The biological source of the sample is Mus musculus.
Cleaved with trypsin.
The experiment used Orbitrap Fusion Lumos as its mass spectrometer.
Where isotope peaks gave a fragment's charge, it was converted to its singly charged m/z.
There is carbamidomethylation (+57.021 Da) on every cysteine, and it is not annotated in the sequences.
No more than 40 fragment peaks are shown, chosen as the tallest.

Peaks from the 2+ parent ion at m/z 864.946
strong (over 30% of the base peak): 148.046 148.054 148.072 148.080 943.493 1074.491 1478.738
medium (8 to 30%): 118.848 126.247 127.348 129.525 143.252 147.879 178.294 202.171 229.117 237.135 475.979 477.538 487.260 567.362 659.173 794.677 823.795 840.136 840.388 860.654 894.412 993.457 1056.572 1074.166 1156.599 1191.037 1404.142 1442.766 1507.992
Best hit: HIMQYIAAVTNPSQR
Conf.: 90%
Modified residues: none
Formula: C75H121N23O22S
Explained intensity: 24%
Cleavages seen: 4 of 14
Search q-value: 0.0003
Species: Mus musculus
Precursor neutral mass: 1727.877 Da
Matched peaks: 487.26 = y4 | 943.49 = y9 | 1056.57 = y10 | 1478.74 = y13